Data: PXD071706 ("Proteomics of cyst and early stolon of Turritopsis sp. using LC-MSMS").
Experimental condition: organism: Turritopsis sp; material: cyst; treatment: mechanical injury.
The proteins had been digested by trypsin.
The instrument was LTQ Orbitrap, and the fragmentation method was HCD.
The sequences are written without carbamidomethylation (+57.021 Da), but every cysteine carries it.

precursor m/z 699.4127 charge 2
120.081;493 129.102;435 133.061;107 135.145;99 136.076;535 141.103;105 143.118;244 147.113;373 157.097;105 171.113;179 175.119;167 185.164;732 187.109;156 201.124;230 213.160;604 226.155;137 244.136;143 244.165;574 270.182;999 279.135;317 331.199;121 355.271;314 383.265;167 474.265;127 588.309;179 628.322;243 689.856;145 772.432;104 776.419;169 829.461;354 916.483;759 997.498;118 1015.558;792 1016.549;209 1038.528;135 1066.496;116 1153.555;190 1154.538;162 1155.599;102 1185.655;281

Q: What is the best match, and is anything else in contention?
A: IVGIVSGALNNAAAK 0.99

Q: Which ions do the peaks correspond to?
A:
129.10 y1-18
143.12 internal GI-28
147.11 y1
157.10 internal VG
171.11 internal GI
185.16 a2
187.11 internal VS
201.12 y2-17
213.16 b2
270.18 b3
355.27 a4
383.27 b4
474.27 y5
588.31 y6
772.43 y8
829.46 y9
916.48 y10
1015.56 y11
1185.66 y13

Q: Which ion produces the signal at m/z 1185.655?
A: The annotation at m/z 1185.655 is y13, which stands for the last 13 residues (GIVSGALNNAAAK), charge 1+.

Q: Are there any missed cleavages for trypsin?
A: Zero.

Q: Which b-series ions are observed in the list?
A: b2, b3 and b4.